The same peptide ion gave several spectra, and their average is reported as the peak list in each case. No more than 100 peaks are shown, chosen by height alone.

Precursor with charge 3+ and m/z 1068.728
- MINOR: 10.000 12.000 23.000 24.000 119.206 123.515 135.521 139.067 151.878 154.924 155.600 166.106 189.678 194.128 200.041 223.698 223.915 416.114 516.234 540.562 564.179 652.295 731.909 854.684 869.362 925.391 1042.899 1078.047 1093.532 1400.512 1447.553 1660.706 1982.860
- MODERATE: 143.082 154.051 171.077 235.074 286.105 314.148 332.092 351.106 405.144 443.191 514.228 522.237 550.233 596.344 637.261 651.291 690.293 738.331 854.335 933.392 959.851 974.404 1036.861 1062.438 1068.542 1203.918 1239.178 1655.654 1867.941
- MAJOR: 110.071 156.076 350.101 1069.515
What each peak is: y1 = 156.076, y3 = 314.148, y4 = 443.191, y5 = 514.228, y6 = 651.291, y7 = 738.331, y8 = 869.362, b2 = 235.074, b3 = 350.101, b2-CH4SO = 171.077, b3-CH4SO = 286.105, b3-H2O = 332.092, b5-H2O = 564.179, b13-NH3 = 1400.512, int. PEGEH = 550.233, int. PEGEHS = 637.261, imm(H) = 110.071, b3 isotope = 351.106, y6 isotope = 652.295
Proposed peptide: SM[Oxidation]DMTQPEGEHSAHEGM[Oxidation]EGM[Oxidation]DMSHAESAH
Posterior probability: 0.80

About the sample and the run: The sample was taken from Escherichia coli. The fragments were produced by HCD.